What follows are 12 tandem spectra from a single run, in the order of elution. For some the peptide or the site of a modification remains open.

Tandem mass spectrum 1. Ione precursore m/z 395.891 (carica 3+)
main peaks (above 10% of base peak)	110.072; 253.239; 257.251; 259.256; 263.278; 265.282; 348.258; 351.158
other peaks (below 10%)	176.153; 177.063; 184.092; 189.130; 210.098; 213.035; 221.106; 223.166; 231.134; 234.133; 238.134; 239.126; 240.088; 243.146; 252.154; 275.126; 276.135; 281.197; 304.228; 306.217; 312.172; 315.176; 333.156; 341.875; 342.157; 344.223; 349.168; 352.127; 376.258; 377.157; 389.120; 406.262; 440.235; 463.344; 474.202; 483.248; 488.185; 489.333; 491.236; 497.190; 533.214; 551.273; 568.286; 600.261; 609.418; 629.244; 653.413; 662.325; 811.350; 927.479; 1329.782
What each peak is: y2 at 312.172; y3 at 440.235; y4 at 568.286; y5 2+ at 349.168; b1 at 376.258; b2 at 489.333; y4-NH3 at 551.273; y4-NH3 2+ at 276.135; a1 at 348.258; imm(H) at 110.072
Peptide: [TMTpro]-ALEQQHR
Conf.: likely
Close rivals: [TMTpro]-IAEGGAAHR, long shot
Different peptides fit this precursor.

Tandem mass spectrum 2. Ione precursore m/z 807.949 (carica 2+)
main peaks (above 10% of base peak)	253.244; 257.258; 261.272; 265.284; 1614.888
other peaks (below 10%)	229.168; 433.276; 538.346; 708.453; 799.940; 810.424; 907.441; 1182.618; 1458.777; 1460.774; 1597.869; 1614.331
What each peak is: y2 at 538.346; y4 at 708.453; y9 at 1182.618; b1 at 433.276; b6 at 907.441; precursor at 1614.888
Peptide: [TMTpro]-QQGSSDGISK[TMTpro]
Conf.: very likely
Close rivals: none in contention

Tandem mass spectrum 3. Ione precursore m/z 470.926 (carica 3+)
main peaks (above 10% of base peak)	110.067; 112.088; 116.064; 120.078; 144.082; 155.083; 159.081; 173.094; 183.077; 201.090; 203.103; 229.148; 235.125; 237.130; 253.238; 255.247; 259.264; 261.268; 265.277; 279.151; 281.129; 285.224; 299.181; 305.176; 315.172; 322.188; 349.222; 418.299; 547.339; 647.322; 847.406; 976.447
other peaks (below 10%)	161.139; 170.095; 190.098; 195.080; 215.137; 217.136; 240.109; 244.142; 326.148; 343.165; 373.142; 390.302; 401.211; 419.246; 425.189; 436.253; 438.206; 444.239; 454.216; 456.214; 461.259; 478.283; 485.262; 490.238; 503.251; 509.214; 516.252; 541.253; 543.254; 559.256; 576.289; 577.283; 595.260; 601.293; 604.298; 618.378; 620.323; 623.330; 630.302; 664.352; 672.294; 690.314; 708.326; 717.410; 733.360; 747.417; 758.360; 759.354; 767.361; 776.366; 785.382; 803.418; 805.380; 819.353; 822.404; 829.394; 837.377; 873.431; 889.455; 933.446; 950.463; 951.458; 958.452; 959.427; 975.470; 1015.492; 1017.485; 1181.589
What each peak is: y2 at 322.188; y3 at 478.283; y5 at 664.352; b1 at 418.299; b2 at 547.339; b3 at 618.378; b4 at 747.417; y3-NH3 at 461.259; y4-NH3 at 576.289; y5-NH3 at 647.322; y6-NH3 at 776.366; y7-NH3 at 847.406; y8-H2O at 975.470; y8-NH3 at 976.447; a1 at 390.302; imm(R-NH3) at 112.088; imm(F) at 120.078
Peptide: [TMTpro]-LEAEADRFR
Conf.: near certain
Close rivals: none in contention

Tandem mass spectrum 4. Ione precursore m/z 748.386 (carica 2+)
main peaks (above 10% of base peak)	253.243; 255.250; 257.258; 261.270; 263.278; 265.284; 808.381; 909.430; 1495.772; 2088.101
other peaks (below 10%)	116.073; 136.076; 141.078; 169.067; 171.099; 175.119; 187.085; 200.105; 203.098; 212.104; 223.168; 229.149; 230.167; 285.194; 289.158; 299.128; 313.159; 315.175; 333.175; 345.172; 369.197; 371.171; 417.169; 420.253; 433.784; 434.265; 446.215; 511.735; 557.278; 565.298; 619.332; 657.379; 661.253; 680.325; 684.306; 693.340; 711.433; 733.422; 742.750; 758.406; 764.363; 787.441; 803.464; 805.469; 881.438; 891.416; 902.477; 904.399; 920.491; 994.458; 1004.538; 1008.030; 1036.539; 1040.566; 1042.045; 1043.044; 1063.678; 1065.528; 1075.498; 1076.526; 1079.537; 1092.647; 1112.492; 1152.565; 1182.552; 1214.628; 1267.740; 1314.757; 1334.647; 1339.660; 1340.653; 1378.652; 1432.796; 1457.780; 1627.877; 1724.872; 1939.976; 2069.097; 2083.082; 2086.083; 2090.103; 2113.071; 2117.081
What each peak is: y1 at 175.119; y6 at 764.363; y9 at 1076.526; b3 at 619.332; b5 at 803.464; b7 at 1065.528; precursor at 1495.772
Peptide: [TMTpro]-DAQIAMMQQR
Conf.: very likely
Close rivals: none in contention

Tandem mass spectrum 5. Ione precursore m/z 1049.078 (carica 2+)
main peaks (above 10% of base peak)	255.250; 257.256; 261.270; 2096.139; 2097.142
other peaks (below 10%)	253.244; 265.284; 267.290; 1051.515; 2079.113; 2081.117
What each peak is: precursor at 2097.142
Peptide: [TMTpro]-VNGTSQENIGNEVK[TMTpro]
Conf.: toss-up
Close rivals: none in contention

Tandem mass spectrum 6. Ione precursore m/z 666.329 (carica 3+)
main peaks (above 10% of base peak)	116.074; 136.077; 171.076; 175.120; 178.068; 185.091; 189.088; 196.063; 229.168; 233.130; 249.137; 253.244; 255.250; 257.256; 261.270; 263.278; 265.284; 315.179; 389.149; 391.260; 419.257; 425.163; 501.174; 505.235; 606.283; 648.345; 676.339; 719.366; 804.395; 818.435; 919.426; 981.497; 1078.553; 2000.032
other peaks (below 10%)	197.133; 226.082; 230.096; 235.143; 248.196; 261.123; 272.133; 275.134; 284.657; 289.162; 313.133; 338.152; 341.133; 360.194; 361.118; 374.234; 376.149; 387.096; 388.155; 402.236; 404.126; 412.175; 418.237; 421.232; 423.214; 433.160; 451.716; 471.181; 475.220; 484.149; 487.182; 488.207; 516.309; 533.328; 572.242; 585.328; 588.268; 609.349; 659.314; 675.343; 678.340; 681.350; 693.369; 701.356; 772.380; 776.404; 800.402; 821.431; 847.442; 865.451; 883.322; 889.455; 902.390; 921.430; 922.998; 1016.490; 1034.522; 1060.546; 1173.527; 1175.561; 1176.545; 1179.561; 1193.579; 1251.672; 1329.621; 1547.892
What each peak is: y1 at 175.120; y2 at 289.162; y4 at 505.235; y5 at 606.283; y6 at 719.366; y7 at 818.435; y8 at 981.497; y9 at 1078.553; y10 at 1193.579; b1 at 419.257; b2 at 516.309; b3 at 676.339; b4 at 804.395; b5 at 919.426; b6 at 1016.490; y2-NH3 at 272.133; y4-NH3 at 488.207; y5-H2O at 588.268; y6-H2O at 701.356; y9-H2O at 1060.546; y10-H2O at 1175.561; y10-NH3 at 1176.545; b3-NH3 at 659.314; b5-NH3 at 902.390; a1 at 391.260; a3 at 648.345; a4 at 776.404; int. TS-H2O at 171.076; int. TS at 189.088; int. PY-CO at 233.130; int. PY at 261.123; int. PYV at 360.194; int. DPY at 376.149; int. C[Carbamidomethyl]QD at 404.126; int. DPYV at 475.220; int. PC[Carbamidomethyl]QD at 501.174; imm(Y) at 136.077
Peptide: [TMTpro]-NPC[Carbamidomethyl]QDPYVLTSENR
Conf.: near certain
Close rivals: none in contention

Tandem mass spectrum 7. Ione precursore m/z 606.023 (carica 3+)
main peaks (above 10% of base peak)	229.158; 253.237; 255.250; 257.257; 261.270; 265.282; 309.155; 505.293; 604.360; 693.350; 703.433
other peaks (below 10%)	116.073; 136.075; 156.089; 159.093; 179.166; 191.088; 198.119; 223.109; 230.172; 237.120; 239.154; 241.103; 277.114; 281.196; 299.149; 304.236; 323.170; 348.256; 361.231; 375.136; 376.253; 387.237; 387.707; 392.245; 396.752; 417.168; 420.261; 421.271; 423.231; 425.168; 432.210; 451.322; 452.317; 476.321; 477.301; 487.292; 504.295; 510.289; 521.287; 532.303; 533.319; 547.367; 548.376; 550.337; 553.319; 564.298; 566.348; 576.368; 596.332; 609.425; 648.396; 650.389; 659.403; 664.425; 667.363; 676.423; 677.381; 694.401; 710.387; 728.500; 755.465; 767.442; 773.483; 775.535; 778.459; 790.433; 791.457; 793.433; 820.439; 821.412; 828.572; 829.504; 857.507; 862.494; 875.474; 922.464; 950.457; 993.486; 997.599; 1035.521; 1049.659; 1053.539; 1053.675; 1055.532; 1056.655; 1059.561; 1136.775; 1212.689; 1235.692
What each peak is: y1 at 451.322; y2 at 566.348; y3 at 694.401; y4 at 791.457; y5 at 862.494; y9 at 1212.689; b1 at 376.253; b2 at 505.293; b3 at 604.360; b4 at 703.433; b6 at 857.507; y3-NH3 at 677.381; y5-NH3 2+ at 423.231; b2-H2O at 487.292; a1 at 348.256; a2 at 477.301; a3 at 576.368; a6 at 829.504
Peptide: [TMTpro]-AEVVPGPAPQDK[TMTpro]
Conf.: very likely
Close rivals: none in contention

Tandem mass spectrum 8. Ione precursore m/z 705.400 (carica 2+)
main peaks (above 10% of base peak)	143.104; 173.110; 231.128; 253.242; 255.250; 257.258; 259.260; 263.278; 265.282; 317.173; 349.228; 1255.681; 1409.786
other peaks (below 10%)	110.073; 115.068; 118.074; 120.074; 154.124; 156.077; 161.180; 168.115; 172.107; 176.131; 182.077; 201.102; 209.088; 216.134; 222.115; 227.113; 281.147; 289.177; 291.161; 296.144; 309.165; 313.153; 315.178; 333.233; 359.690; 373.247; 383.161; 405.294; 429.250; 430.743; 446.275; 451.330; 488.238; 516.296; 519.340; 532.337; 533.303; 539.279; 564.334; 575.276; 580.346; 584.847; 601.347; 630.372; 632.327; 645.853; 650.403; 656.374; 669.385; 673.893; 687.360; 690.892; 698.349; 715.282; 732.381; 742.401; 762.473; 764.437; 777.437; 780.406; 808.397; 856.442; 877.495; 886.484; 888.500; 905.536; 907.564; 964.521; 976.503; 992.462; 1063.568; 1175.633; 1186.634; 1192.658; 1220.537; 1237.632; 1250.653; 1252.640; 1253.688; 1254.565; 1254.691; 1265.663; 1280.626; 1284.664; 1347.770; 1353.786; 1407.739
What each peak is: y4 at 446.275; y5 at 533.303; b5 at 762.473; b6 at 877.495; b7 at 964.521; y3-H2O at 315.178; y4-NH3 at 429.250; precursor at 1409.786
Peptide: [TMTpro]-TAATIDSLASR
Conf.: very likely
Close rivals: none in contention

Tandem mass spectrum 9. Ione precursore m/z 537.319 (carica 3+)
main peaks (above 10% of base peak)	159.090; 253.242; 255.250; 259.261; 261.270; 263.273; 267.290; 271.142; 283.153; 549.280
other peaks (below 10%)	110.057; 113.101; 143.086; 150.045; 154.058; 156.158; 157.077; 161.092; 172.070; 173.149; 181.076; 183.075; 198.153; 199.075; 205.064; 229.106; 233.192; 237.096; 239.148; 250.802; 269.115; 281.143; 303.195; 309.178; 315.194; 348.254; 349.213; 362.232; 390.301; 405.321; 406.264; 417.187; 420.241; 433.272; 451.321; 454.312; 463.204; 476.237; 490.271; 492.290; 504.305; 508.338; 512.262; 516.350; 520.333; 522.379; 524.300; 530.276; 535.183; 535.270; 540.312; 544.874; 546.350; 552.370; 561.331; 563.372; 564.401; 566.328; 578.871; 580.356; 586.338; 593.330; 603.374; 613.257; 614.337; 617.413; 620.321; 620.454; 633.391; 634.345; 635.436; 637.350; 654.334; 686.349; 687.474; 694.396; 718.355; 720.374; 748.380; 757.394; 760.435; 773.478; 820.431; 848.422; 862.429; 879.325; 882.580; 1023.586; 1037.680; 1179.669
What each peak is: y1 at 451.321; y2 at 564.401; y3 at 635.436; b1 at 420.241; b2 at 549.280; b3 at 620.321; b4 at 748.380; b5 at 862.429
Peptide: [TMTpro]-DEAQNLALK[TMTpro]
Conf.: very likely
Close rivals: none in contention

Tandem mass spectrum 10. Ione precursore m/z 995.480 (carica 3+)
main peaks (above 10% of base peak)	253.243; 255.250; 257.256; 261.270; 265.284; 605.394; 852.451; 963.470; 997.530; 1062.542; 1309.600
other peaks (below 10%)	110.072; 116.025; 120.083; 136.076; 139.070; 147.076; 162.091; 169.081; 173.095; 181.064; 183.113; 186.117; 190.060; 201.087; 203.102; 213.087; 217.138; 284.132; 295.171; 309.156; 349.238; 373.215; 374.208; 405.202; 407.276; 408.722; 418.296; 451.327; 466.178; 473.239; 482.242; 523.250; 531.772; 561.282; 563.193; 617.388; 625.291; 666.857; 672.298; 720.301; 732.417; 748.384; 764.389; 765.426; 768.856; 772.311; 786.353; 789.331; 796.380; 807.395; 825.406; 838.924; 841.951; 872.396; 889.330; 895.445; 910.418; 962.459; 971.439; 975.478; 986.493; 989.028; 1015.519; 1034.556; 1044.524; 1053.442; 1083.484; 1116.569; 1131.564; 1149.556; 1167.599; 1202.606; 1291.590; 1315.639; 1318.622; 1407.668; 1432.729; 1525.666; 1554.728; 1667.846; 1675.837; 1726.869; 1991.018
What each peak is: y1 at 451.327; y3 at 605.394; y4 at 765.426; y5 at 852.451; y6 at 1015.519; y7 at 1116.569; y9 at 1318.622; y12 at 1675.837; b6 at 963.470; b7 at 1062.542; b8 at 1149.556; b9 at 1309.600; b7-H2O at 1044.524; b8-H2O at 1131.564; b9-H2O at 1291.590; int. PFID at 473.239; imm(F) at 120.083; imm(Y) at 136.076
Peptide: [TMTpro]-NSQEAEVSC[Carbamidomethyl]PFIDSTYSC[Carbamidomethyl]PGK[TMTpro]
Conf.: near certain
Close rivals: none in contention

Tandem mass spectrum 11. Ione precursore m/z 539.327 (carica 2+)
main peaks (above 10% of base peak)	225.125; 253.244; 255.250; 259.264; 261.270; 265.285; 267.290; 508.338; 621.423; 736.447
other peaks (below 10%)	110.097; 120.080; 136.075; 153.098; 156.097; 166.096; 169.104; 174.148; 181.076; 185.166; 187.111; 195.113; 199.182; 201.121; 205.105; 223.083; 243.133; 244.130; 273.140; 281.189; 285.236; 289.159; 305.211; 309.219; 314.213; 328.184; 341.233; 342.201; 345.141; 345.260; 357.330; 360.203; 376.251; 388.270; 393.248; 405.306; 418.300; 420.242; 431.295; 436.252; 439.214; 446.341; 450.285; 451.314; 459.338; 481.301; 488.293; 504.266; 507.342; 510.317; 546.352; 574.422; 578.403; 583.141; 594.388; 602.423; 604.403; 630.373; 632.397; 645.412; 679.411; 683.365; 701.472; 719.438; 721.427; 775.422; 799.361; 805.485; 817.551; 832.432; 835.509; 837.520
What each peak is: y1 at 451.314; y2 at 508.338; y3 at 621.423; y4 at 736.447; y5 at 835.509; b2 at 243.133; b3 at 342.201; y3-NH3 at 604.403; b2-H2O at 225.125; b4-H2O at 439.214; tag ion at 305.211
Peptide: [Acetyl]-SLVDLGK[TMTpro]
Conf.: near certain
Close rivals: none in contention

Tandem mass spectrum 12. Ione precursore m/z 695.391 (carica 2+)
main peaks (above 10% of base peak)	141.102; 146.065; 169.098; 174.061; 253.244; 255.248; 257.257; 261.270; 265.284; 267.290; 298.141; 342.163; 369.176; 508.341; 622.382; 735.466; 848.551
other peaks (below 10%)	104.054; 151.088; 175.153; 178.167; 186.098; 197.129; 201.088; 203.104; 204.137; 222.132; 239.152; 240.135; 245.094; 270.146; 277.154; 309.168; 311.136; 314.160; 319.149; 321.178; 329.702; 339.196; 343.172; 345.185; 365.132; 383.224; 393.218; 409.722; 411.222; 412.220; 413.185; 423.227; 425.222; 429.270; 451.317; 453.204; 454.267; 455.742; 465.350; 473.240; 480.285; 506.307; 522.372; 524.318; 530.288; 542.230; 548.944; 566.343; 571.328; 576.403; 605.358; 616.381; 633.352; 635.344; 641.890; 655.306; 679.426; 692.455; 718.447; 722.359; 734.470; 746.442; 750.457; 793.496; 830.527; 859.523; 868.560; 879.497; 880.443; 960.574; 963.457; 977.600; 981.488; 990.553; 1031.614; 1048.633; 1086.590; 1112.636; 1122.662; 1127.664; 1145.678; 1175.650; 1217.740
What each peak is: y1 at 451.317; y2 at 508.341; y3 at 622.382; y4 at 735.466; y5 at 848.551; y6 at 977.600; y7 at 1048.633; y8 at 1145.678; b1 at 174.061; b2 at 245.094; b4 at 413.185; b5 at 542.230; b6 at 655.306; y3-NH3 at 605.358; y4-NH3 at 718.447; y6-NH3 at 960.574; y7-NH3 at 1031.614; y8-H2O at 1127.664; a1 at 146.065; int. APA at 240.135; int. PAE at 298.141; int. APAE at 369.176; int. PAEI at 411.222; imm(M) at 104.054
Peptide: [Acetyl]-MAPAEILNGK[TMTpro]
Conf.: near certain
Close rivals: none in contention

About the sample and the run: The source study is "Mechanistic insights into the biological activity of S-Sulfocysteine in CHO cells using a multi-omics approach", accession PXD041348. Organism: Cricetulus griseus. Sample conditions: run type: fraction series; strain: CHO-K1 GS; material: cells; extract: tryptic peptides, high pH reversed-phase fraction; fraction: fraction 2. Proteins were proteolysed with trypsin. Measurements were performed with timsTOF Pro as the instrument.